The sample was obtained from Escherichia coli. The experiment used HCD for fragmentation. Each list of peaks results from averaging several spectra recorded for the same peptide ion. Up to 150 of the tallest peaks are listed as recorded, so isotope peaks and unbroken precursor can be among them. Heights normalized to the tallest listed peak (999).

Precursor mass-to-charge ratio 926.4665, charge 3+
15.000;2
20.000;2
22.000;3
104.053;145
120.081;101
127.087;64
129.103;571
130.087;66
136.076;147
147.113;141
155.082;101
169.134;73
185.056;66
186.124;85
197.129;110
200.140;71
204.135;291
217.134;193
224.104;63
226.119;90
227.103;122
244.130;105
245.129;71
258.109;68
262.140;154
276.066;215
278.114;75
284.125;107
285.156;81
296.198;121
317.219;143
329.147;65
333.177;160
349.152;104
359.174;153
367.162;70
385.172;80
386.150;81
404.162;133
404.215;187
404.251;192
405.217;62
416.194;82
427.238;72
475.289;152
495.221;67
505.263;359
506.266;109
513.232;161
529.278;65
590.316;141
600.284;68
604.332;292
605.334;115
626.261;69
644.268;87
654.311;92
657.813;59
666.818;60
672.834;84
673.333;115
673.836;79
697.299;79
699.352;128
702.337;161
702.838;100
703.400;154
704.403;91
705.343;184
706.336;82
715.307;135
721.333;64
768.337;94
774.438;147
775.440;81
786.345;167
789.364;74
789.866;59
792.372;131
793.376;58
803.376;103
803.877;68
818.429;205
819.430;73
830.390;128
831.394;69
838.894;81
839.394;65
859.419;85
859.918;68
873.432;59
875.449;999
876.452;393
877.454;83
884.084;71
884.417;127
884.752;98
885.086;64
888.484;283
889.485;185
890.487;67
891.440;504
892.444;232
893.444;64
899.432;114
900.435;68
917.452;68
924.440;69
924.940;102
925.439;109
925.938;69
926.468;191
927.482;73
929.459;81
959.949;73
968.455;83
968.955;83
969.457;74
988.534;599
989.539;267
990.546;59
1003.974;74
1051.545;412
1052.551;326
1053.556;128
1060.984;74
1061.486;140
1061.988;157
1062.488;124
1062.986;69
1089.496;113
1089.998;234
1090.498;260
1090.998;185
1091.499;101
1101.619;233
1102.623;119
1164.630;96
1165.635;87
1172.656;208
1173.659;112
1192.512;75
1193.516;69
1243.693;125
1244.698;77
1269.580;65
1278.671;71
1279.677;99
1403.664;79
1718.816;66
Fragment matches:
imm M: 104.05
imm F: 120.08
y1-H2O: 129.10
y1-NH3: 130.09
y1: 147.11
b2: 186.12
y2: 204.14
internal PEG: 284.13
y3: 317.22
internal QEA: 329.15
internal PEGT: 385.17
y4: 404.25
y5: 475.29
internal PEGTGA: 513.23
y6: 590.32
b13-H2O 2+: 657.81
b13 2+: 666.82
b14 2+: 702.34
b14 2+ isotope: 702.84
y7: 705.34
y7 isotope: 706.34
b6: 721.33
b7: 792.37
b7 isotope: 793.38
b16 2+: 803.38
b16 2+ isotope: 803.88
y8: 818.43
y8 isotope: 819.43
b17 2+: 838.89
b17 2+ isotope: 839.39
b8-H2O: 873.43
y9: 875.45
y9 isotope: 876.45
y9 2nd isotope: 877.45
b8: 891.44
b8 isotope: 892.44
b8 2nd isotope: 893.44
precursor 3+: 926.47
y10: 988.53
y10 isotope: 989.54
y10 2nd isotope: 990.55
y11: 1101.62
y11 isotope: 1102.62
y12: 1172.66
y12 isotope: 1173.66
y13: 1243.69
y13 isotope: 1244.70
b14: 1403.66
Candidate: GKFMQEAVPEGTGAMAAIIGLDDASIGK
Certainty: 99%
Molecular formula: C120H197N31O40S2
Bonds covered: 19 of 27
Order not shown by the fragments: G1-K2, F3-E6, P9-G13